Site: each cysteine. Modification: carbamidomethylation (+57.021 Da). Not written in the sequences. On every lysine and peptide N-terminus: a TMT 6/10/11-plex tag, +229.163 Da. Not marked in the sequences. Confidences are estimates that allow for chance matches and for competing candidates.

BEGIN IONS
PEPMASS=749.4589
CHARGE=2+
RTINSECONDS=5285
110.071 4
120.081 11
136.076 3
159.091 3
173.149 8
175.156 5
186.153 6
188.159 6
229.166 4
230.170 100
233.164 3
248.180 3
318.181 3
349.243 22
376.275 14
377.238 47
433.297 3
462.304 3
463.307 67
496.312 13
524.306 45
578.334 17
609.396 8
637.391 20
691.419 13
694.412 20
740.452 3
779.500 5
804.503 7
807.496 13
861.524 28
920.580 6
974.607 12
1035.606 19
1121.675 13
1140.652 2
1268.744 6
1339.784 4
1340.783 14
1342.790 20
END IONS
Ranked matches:
1) FFIGLLDSK	confident
Modified residues: only the fixed ones
Molecular formula: C67[13C]8H118N12[15N]2O17
Calculated mass: 1496.9008 Da
Error: +1.6 ppm
Matched intensity: 84%
Bonds covered: 8 of 8
From protein: Cofilin 1 (non-muscle), like (cfl1l, I3JUP2)
Species: Oreochromis niloticus
Assigned peaks:
ion	m/z
tag ion	230.170
y2	463.307
b1	377.238
b2	524.306
y6	861.524
a1	349.243
b3	637.391
b4	694.412
b7	1035.606
y3	578.334
y1	376.275
b5	807.496
y8	1121.675
y4	691.419
a2	496.312
y7	974.607
Imm-F	120.081
a3	609.396
y5	804.503
b6	920.580
a5	779.500
p-H2O++	740.452
internal-FIG	318.181

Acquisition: The sample material stems from Oreochromis niloticus niloticus. Sample conditions: fraction: 10. Enzyme: trypsin. Spectra were acquired by HCD fragmentation; the instrument was Q Exactive.